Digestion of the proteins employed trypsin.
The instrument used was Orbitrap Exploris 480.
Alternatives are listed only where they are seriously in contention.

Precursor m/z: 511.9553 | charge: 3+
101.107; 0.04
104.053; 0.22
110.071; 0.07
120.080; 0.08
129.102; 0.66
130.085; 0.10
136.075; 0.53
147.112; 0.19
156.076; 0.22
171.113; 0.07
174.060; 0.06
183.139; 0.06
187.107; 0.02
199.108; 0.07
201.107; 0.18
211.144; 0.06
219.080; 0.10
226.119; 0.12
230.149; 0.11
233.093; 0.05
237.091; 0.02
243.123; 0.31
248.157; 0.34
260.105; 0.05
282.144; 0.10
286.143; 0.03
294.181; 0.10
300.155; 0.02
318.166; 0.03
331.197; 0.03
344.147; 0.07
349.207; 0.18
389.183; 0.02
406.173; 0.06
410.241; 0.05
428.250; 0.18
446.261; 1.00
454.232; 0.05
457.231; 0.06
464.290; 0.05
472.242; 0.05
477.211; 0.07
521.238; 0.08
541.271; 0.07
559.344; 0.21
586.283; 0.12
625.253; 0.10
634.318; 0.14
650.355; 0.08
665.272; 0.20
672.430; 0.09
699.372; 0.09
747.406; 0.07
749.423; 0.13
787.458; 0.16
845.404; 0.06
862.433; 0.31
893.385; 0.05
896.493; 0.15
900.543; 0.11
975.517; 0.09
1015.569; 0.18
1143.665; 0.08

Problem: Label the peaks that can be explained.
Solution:
147.112 y1 +K
349.207 y3 +TT
446.261 y4 +P
559.344 y5 +L
672.430 y6 +I
787.458 y7 +D
900.543 y8 +I
1015.569 y9 +D
1143.665 y10 +K
634.318 b5
747.406 b6 +I
862.433 b7 +D
975.517 b8 +I
129.102 y1-H2O
130.085 y1-NH3
230.149 y2-H2O
331.197 y3-H2O
428.250 y4-H2O
845.404 b7-NH3
171.113 internal PT-CO
199.108 internal PT
211.144 internal LP
282.144 internal PTT-H2O
300.155 internal PTT
344.147 internal DID
457.231 internal DIDI
472.242 internal KDID
521.238 internal YNKD
101.107 immonium K
136.075 immonium Y

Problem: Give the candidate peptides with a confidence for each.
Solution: IYNKDIDILPTTK
Conf.: very strong, 99%

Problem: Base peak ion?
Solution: mz=446.261; ion=y4; description=the last 4 residues (PTTK), charge 1+

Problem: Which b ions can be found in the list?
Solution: b5, b6, b7 and b8.

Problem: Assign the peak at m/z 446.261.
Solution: At m/z 446.261 the ion is y4, which denotes the last 4 residues (PTTK), charge 1+.